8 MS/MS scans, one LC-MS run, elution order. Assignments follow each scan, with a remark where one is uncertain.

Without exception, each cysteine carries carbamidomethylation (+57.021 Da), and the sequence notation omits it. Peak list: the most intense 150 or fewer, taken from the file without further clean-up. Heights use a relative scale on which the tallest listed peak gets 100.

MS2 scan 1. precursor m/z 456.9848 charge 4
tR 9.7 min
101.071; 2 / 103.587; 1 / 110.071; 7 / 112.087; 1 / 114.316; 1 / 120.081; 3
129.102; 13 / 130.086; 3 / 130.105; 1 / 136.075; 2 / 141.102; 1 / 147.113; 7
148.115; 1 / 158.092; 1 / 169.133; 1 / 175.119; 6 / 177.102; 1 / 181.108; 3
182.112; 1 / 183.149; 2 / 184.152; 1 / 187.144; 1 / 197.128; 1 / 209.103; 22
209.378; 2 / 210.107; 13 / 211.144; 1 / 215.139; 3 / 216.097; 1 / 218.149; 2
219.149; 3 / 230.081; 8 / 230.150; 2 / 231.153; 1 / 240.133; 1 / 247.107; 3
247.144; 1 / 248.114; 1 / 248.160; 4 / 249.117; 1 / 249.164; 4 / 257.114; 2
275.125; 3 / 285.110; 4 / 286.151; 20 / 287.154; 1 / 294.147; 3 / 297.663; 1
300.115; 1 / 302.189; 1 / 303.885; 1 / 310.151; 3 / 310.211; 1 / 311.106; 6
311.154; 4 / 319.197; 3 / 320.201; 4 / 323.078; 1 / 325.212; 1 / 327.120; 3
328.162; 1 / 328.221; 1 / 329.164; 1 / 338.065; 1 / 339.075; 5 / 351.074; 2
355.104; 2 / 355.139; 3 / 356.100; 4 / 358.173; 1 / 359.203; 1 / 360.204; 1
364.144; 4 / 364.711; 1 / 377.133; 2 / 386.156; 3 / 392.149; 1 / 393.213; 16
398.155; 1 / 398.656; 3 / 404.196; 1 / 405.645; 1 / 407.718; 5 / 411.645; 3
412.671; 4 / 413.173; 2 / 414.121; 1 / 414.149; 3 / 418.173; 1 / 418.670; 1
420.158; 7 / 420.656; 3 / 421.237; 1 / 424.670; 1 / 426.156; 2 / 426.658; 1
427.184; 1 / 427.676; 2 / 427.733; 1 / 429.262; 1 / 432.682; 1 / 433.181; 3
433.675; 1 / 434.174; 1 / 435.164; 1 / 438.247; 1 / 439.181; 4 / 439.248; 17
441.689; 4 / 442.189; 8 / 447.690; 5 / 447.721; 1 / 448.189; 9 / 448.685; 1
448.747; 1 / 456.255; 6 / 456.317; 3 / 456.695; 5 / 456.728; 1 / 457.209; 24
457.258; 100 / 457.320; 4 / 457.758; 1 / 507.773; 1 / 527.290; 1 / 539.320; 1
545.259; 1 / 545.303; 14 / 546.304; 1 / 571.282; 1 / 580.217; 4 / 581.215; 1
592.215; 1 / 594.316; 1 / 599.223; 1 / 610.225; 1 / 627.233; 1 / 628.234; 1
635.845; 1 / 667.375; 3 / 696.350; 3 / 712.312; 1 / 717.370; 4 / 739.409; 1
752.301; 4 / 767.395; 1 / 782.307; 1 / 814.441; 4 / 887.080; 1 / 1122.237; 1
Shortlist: none found

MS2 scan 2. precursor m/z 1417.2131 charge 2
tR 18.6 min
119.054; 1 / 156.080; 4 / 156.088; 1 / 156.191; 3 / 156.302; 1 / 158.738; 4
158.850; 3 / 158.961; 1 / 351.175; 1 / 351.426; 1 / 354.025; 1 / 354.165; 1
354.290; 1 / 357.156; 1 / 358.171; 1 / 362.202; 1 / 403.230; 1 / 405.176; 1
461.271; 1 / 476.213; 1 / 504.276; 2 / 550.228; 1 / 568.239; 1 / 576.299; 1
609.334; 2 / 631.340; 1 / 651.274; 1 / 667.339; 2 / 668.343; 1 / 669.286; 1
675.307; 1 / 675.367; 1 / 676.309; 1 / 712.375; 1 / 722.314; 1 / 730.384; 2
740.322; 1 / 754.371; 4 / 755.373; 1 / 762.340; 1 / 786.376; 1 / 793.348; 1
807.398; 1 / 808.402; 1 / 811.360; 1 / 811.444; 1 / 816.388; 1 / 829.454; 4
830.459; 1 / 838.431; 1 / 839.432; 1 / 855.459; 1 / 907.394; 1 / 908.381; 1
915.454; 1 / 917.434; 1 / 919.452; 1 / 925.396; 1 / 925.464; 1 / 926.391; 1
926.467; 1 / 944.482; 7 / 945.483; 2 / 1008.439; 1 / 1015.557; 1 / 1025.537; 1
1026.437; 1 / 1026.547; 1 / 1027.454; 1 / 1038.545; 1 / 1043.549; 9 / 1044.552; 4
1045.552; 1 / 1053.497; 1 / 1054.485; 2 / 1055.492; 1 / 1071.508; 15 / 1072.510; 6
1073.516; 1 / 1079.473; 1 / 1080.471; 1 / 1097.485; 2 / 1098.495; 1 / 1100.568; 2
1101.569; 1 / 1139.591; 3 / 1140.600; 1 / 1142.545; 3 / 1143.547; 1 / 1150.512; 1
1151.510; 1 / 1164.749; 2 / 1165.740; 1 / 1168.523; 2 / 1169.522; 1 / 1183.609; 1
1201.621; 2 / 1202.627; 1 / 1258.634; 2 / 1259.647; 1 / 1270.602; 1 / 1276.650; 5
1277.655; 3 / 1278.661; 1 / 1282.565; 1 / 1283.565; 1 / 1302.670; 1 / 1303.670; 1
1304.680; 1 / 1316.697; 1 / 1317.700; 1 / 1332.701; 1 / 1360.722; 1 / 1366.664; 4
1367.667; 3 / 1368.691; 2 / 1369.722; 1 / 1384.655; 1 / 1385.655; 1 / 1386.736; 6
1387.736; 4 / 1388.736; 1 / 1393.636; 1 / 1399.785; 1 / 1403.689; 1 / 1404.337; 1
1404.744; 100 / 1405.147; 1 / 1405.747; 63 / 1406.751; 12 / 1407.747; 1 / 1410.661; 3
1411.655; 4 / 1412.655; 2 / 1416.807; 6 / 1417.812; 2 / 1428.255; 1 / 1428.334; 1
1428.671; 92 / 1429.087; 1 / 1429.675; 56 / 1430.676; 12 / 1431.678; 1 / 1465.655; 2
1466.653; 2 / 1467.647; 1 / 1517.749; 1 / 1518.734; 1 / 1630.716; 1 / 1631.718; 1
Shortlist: none found

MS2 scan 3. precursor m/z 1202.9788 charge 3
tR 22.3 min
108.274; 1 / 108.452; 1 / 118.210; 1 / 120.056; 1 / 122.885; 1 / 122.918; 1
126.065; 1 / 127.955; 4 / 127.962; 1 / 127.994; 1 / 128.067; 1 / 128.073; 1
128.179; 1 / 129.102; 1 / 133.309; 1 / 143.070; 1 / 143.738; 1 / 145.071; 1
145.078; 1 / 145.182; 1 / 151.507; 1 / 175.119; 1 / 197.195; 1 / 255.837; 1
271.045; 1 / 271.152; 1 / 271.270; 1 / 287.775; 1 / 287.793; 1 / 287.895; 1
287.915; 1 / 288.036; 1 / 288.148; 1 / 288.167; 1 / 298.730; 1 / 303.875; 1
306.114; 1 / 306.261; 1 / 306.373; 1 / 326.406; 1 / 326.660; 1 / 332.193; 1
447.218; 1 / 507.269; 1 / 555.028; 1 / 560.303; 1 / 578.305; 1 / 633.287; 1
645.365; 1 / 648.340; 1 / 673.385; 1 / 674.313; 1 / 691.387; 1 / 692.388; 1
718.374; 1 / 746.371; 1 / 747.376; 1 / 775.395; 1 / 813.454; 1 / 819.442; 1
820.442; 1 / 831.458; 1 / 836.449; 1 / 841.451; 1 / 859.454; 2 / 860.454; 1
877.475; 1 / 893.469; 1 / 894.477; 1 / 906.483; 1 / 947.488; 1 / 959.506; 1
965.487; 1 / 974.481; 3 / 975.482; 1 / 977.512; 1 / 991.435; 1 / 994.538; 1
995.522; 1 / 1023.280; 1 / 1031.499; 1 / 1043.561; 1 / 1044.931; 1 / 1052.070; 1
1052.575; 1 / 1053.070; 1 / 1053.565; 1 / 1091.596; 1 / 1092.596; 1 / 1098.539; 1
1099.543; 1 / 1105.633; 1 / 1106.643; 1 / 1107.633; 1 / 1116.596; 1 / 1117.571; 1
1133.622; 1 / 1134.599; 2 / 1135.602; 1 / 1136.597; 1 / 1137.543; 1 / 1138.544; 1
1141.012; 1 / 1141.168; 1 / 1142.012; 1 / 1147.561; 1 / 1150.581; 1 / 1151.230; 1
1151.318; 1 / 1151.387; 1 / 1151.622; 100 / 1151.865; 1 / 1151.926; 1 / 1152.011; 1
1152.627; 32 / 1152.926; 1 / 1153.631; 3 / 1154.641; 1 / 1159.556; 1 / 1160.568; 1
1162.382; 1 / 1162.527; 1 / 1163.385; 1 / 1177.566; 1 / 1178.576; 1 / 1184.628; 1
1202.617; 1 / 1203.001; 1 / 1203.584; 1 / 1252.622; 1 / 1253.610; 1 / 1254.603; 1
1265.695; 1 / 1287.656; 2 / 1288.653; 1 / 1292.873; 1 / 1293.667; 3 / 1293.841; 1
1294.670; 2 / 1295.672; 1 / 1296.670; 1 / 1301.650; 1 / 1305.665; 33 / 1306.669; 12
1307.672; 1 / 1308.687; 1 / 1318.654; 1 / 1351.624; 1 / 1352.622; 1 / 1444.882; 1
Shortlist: none found

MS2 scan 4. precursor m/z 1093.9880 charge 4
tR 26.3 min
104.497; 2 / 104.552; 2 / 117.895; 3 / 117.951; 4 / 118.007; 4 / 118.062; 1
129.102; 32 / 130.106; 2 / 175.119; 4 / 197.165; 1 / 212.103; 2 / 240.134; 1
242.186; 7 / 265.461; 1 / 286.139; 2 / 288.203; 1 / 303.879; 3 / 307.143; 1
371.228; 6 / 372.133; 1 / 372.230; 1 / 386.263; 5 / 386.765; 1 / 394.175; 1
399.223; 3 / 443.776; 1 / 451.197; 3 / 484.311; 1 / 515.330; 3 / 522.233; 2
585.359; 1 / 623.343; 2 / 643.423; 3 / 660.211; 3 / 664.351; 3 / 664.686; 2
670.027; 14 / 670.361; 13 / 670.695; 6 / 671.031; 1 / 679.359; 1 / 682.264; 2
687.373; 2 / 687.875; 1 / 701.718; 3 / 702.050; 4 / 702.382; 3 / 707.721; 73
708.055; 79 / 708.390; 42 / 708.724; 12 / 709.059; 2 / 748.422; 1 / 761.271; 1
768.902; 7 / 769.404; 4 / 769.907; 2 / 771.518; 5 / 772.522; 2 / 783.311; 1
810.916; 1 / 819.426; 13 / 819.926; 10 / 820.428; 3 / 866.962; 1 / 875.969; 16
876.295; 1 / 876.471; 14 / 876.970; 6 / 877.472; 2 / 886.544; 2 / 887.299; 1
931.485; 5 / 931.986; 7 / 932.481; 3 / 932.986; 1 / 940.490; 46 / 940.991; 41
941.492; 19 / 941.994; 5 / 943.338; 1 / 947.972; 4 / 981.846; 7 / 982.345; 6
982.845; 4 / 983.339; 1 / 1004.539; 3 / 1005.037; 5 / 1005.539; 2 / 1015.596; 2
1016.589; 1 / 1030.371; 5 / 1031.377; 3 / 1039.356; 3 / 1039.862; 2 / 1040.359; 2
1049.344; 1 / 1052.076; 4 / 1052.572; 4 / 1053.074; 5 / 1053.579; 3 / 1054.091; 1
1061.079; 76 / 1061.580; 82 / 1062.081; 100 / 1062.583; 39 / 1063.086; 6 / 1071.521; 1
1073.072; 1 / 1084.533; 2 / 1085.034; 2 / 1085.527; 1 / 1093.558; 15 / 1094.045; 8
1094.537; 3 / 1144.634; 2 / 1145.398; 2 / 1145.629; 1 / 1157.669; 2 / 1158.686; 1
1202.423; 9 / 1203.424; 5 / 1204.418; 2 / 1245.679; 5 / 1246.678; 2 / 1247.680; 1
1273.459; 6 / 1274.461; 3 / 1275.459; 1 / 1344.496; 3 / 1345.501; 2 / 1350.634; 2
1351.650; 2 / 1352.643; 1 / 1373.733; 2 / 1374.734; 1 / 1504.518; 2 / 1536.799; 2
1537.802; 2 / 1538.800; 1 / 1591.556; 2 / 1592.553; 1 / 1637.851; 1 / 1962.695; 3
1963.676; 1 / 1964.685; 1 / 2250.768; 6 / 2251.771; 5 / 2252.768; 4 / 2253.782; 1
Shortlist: no confident match

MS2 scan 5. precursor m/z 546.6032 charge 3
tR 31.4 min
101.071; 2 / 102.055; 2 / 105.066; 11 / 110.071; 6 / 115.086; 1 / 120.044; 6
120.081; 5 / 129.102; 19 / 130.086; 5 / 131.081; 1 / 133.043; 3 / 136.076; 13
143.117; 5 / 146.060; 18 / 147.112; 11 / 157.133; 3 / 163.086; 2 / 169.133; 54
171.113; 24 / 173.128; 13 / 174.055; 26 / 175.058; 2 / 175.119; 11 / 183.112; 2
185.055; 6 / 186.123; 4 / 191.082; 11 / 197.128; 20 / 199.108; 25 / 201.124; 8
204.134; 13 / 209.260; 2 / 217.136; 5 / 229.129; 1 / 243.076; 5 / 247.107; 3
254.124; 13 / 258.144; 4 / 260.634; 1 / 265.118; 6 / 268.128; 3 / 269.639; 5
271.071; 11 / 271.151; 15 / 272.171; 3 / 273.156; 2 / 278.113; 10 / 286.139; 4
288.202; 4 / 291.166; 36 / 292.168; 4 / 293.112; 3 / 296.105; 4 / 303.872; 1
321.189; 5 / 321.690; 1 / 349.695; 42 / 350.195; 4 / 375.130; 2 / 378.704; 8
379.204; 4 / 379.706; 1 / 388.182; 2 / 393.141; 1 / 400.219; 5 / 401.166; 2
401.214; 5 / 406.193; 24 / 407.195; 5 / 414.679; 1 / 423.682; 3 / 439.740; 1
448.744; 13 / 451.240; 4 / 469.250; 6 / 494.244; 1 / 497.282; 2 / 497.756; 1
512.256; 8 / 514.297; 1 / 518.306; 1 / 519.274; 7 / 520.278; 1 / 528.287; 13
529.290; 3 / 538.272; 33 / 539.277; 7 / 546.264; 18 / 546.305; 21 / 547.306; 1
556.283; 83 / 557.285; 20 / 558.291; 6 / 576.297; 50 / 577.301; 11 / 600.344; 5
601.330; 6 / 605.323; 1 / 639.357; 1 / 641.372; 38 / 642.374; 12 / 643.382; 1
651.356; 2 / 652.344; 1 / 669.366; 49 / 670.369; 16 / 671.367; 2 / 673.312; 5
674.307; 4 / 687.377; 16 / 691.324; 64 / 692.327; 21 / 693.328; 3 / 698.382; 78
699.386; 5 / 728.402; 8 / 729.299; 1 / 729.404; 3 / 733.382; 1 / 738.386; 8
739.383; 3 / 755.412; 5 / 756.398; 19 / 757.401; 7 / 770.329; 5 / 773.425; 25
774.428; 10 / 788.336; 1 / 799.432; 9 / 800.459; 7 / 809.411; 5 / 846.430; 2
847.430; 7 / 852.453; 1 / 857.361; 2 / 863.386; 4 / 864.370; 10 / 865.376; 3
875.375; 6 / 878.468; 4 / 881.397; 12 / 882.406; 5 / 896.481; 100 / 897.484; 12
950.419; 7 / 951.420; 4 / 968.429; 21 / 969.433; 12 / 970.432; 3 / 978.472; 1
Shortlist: no peptide assigned

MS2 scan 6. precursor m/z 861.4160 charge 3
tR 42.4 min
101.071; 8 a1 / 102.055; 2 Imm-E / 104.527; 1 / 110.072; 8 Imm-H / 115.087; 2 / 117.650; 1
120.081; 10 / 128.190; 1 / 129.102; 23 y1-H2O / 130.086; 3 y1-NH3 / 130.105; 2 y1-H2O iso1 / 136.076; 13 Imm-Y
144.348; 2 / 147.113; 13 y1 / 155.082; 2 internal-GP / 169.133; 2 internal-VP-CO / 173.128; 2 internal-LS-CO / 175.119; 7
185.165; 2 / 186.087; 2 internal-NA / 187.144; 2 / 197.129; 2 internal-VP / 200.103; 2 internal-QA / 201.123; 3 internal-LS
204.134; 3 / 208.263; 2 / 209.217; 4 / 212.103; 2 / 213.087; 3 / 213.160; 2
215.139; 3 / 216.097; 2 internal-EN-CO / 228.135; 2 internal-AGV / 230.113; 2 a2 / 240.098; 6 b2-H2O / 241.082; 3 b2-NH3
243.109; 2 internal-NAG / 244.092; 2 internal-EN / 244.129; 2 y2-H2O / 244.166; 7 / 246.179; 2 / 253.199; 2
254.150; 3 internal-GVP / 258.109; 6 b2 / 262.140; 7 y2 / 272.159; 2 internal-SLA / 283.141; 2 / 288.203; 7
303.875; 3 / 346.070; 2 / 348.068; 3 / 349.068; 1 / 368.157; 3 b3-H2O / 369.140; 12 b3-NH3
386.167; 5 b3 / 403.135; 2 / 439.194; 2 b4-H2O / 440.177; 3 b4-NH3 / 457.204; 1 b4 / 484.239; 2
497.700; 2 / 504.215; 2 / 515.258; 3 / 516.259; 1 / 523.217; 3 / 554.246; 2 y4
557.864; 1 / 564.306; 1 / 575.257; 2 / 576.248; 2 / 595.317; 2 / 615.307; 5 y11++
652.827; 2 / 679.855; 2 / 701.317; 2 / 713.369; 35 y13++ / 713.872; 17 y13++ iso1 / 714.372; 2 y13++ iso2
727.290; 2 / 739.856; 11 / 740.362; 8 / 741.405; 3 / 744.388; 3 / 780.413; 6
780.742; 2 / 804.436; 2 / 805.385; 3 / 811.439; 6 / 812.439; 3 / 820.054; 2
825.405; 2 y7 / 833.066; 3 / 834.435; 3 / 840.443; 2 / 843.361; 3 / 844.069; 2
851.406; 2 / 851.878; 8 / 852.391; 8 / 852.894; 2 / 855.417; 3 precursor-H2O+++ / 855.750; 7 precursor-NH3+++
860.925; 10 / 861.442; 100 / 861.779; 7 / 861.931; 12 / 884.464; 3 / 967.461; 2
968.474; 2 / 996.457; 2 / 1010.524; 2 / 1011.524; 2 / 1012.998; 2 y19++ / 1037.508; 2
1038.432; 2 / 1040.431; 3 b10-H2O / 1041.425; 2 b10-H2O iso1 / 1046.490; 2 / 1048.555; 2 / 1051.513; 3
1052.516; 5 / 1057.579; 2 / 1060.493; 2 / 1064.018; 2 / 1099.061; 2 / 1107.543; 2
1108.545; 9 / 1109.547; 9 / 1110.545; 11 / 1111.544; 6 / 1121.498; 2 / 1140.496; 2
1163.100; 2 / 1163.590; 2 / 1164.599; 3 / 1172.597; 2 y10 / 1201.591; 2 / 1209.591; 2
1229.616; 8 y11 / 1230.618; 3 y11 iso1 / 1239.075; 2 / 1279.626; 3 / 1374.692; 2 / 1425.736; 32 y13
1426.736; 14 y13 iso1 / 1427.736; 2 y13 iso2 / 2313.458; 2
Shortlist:
1) QEQATEENAGVPVGPHLSLAYEDK (0.90)
Formula: C111H172N30O41
Monoisotopic mass: 2581.2296 Da
Precursor error: -1.3 ppm

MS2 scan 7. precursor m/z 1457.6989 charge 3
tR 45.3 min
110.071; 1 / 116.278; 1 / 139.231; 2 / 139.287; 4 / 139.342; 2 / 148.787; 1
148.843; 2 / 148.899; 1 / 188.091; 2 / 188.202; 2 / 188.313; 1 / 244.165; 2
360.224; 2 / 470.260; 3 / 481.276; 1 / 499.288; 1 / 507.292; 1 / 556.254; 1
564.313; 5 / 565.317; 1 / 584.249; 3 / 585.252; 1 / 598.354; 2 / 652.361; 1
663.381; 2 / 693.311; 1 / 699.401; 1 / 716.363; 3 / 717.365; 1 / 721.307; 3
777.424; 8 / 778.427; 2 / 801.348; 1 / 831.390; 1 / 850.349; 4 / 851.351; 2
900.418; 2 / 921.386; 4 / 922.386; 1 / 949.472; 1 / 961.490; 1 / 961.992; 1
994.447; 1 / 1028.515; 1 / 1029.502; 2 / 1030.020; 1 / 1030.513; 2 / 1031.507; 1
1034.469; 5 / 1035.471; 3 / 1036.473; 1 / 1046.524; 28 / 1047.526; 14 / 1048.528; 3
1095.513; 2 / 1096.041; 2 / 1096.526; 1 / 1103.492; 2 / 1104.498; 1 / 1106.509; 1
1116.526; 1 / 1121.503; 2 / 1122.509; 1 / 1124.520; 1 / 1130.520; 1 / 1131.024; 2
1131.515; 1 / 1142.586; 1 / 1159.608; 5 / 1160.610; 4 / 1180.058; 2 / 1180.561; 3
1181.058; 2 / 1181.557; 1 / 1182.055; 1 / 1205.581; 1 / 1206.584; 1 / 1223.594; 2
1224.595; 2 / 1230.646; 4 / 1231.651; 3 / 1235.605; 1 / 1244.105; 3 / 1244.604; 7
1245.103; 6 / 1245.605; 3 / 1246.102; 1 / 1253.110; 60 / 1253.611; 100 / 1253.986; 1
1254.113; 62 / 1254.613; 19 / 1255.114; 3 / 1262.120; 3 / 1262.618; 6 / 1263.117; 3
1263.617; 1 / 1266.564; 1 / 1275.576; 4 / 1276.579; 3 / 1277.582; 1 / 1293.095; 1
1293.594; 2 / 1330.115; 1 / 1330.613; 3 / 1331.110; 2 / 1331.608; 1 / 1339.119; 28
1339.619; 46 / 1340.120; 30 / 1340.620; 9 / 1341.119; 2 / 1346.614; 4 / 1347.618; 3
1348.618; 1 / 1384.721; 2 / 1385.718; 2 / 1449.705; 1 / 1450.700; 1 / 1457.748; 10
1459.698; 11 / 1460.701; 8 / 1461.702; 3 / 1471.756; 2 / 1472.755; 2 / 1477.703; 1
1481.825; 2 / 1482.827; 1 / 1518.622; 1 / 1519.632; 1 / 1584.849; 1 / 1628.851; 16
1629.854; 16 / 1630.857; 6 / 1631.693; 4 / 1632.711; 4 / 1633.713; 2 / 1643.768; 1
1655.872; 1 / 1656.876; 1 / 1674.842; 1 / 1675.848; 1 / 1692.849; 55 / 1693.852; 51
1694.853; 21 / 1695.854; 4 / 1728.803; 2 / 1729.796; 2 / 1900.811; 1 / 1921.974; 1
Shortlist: not identified

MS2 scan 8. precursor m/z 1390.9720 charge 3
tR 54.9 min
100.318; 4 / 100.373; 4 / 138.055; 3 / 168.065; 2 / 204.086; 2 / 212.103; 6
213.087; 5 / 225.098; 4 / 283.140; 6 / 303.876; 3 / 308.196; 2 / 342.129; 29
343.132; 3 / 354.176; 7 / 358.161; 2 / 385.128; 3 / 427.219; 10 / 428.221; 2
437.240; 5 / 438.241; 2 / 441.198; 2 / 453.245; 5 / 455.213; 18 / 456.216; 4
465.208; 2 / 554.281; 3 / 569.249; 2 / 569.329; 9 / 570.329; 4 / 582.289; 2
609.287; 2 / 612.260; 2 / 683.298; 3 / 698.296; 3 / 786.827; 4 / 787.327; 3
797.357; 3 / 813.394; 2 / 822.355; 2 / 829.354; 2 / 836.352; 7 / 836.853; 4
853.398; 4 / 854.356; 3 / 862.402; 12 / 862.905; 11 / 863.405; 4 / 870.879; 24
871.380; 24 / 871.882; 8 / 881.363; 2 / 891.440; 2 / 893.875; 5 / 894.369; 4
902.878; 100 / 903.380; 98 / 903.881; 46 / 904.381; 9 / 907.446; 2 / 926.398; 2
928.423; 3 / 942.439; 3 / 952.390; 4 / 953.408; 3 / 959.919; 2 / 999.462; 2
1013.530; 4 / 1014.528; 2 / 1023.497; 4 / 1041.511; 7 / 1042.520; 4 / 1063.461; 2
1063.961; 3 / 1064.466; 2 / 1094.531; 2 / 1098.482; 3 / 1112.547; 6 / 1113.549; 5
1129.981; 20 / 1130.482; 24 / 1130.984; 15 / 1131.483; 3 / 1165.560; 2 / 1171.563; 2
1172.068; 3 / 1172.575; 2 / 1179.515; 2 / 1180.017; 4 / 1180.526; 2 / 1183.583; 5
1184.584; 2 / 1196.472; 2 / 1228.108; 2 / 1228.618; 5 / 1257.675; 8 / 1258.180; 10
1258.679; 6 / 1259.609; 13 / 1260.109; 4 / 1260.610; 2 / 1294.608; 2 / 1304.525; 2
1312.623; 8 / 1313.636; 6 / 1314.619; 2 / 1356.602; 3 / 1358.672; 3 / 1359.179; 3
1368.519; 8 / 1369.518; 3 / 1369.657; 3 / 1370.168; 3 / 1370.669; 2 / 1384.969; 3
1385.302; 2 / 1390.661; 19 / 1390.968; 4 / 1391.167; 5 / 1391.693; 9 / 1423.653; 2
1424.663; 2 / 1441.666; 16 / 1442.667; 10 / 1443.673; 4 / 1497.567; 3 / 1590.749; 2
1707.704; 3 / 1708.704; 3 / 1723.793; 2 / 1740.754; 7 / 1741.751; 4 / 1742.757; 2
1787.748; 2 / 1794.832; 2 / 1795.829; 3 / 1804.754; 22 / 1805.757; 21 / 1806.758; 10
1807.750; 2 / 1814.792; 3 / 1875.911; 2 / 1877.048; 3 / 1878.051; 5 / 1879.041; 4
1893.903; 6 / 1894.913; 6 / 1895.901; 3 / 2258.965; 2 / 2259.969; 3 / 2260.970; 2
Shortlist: no peptide assigned

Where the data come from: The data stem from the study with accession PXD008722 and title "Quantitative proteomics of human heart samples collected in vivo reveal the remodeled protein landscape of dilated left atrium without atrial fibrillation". Organism: Homo sapiens. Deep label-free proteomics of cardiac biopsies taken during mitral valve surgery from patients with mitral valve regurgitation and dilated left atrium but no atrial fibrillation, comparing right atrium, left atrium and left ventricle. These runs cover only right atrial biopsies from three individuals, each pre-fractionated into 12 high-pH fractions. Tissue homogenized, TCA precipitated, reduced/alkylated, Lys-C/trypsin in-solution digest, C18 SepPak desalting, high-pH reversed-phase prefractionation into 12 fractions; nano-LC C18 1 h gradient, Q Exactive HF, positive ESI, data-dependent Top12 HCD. Sample conditions: material: right atrium biopsy; clinical group: mitral valve regurgitation; fraction: 12. Proteolysis was carried out with trypsin. Fragmentation method: HCD.